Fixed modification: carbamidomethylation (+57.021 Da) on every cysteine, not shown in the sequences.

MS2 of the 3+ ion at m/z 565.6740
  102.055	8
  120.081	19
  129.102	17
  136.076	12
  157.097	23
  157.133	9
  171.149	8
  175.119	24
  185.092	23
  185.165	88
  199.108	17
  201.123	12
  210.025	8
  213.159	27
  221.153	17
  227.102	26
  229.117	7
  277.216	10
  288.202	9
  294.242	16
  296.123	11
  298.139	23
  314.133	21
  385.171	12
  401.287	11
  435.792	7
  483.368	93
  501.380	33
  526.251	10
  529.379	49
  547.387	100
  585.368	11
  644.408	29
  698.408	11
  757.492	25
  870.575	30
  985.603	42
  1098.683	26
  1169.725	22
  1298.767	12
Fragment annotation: 175.119 is y1; 288.202 is y2; 401.287 is y3; 529.379 is y4; 644.408 is y5; 757.492 is y6; 870.575 is y7; 435.792 is y7(2+); 985.603 is y8; 1098.683 is y9; 1169.725 is y10; 585.368 is y10(2+); 1298.767 is y11; 698.408 is y12(2+); 213.159 is b2; 185.165 is a2; 157.097 is internal-SP-CO; 185.092 is internal-SP; 199.108 is internal-PE-CO; 201.123 is internal-LD-CO; 227.102 is internal-PE; 229.117 is internal-LD; 296.123 is internal-SPE-H2O; 298.139 is internal-PEA; 314.133 is internal-SPE; 385.171 is internal-SPEA; 526.251 is internal-PEALD; 102.055 is imm(E)
Proposed peptides:
1. LVSPEALDLLDKLLR [very high, 99%]
Mods: none
Precursor error: +1.4 ppm
Matched intensity: 64%
Bonds covered: 13 of 14
Taxon: Homo sapiens
Measured neutral mass: 1694.000 Da

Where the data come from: Sample from Homo sapiens. The sample: strain: HUVEC (primary human umbilical vein endothelial cells); material: endothelial cells; treatment: interleukin 1-beta; extract: nuclear protein fraction; method: label-free DDA, Q Exactive. How were the ions fragmented? By HCD.